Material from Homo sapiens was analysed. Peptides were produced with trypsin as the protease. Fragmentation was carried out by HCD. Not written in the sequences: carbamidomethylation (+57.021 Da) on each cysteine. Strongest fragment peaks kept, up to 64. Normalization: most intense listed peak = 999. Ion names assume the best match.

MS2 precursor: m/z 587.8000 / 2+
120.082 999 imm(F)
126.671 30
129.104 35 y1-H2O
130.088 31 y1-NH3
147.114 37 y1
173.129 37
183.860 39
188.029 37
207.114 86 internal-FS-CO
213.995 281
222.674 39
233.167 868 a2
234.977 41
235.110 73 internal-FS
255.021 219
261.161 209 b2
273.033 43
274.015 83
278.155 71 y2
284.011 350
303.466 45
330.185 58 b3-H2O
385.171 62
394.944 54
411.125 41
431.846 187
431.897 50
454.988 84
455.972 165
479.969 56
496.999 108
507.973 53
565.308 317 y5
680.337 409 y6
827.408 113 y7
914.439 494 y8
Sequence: LFSFN(deam)SSLMK, very high
Elemental formula: C54H83N11O16S
Monoisotopic mass: 1173.5740 Da
Mass error: +9.7 ppm
Matched intensity: 64%
Backbone bonds with an ion: 6 of 9
Precursor neutral mass: 1173.585 Da